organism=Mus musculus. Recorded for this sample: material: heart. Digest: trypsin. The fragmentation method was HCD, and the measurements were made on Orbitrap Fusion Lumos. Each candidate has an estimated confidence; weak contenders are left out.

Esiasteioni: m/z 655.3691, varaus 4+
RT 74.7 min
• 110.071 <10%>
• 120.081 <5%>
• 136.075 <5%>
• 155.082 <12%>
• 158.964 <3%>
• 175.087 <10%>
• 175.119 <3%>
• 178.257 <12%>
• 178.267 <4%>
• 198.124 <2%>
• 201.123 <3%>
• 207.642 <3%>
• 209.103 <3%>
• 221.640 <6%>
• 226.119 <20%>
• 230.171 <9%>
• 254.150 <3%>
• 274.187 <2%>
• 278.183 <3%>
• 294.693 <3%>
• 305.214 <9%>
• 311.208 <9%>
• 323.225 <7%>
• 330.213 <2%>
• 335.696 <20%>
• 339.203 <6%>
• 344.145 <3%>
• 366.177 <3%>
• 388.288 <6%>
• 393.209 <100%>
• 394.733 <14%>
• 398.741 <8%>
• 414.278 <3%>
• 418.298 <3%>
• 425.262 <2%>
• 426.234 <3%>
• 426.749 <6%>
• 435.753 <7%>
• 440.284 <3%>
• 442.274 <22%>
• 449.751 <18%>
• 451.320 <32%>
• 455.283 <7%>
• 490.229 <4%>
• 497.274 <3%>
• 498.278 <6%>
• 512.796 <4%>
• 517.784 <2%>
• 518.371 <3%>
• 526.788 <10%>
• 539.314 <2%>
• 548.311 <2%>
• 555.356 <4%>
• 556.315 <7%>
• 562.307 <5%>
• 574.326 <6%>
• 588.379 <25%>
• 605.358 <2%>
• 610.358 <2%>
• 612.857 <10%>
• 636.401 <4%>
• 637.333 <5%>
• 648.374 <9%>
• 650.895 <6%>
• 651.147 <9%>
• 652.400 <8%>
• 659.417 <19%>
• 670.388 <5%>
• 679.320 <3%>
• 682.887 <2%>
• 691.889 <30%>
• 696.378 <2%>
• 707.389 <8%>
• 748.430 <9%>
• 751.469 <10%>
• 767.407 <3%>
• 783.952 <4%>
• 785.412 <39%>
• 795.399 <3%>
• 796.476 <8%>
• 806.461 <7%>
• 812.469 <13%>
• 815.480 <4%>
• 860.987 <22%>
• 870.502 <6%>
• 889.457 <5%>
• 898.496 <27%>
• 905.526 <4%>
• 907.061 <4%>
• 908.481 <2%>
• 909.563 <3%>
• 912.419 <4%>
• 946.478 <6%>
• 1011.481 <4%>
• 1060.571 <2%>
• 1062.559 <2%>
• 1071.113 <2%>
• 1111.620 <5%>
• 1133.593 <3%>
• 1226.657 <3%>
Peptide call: [+304.2071]-HLDDLPGALSALSDLHAHK[+304.2071] - 99%
PTMs: a TMTpro tag on the N-terminus and a TMTpro tag on K19
Formula: C104[13C]14H190N28[15N]4O34
Theoretical neutral mass: 2617.4473 Da
Precursor mass error: -0.0 ppm
Matched intensity: 69%
Bonds covered: 18 of 18
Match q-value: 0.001
Stretches of unproven order: none
Identified fragments: [(393.209, "b_4^2+"), (785.412, "b_4"), (451.320, "y_1"), (691.889, "y_10^2+"), (898.496, "b_5"), (588.379, "y_2"), (442.274, "b_1"), (860.987, "y_14^2+"), (335.696, "b_3^2+"), (226.119, "internal PGA"), (659.417, "y_3"), (449.751, "b_5^2+"), (155.082, "internal PG"), (110.071, "immonium H"), (526.788, "b_7^2+"), (612.857, "y_8^2+"), (748.430, "y_11^2+"), (648.374, "y_9^2+"), (305.214, "whole tag"), (796.476, "y_4"), (398.741, "y_4^2+"), (455.283, "y_5^2+"), (556.315, "y_7^2+"), (339.203, "internal LPGA"), (221.640, "b_1^2+"), (870.502, "a_5"), (498.278, "b_6^2+"), (574.326, "y_14^3+"), (562.307, "b_8^2+"), (670.388, "b_3"), (1111.620, "y_7"), (783.952, "y_12^2+"), (555.356, "b_2"), (512.796, "y_6^2+"), (909.563, "y_5"), (414.278, "a_1"), (278.183, "b_2^2+"), (209.103, "internal HA"), (294.693, "y_2^2+"), (497.274, "internal PGALSA"), (344.145, "internal LDD"), (366.177, "internal DLH"), (426.234, "internal PGALS"), (201.123, "internal LS"), (767.407, "b_4-H2O"), (330.213, "y_3^2+"), (682.887, "y_10-H2O^2+"), (517.784, "b_7-H2O^2+")]